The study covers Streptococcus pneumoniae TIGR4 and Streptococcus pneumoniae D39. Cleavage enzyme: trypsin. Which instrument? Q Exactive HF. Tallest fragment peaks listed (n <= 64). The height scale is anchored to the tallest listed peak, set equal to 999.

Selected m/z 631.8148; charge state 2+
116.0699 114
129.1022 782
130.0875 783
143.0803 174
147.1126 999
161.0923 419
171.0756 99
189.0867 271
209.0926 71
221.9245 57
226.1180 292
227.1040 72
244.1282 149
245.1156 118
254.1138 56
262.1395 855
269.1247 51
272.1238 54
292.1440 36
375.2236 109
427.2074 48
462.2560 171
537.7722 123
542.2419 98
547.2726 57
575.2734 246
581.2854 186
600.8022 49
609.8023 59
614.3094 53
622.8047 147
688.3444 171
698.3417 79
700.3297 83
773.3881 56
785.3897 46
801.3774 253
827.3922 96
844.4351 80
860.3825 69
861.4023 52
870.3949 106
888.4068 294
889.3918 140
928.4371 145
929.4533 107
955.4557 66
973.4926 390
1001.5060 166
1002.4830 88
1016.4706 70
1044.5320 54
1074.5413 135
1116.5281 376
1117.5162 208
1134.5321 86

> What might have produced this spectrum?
{"TSTERPESLDK": "99%"}

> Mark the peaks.
129.10 y1-H2O, 130.09 y1-NH3, 147.11 y1, 161.09 a2, 171.08 b2-H2O, 189.09 b2, 209.09 int PE-H2O, 227.10 int PE, 244.13 y2-H2O, 245.12 y2-NH3, 262.14 y2, 272.12 b3-H2O, 375.22 y3, 462.26 y4, 537.77 y9^2+, 542.24 int PESLD, 575.27 b5, 581.29 y10^2+, 622.80 parent-H2O^2+, 688.34 y6, 801.38 b7, 870.39 b8-H2O, 888.41 b8, 973.49 y8, 1074.54 y9, 1116.53 b10

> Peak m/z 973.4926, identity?
m/z 973.4926, ion y8, the last 8 residues (ERPESLDK), charge 1+.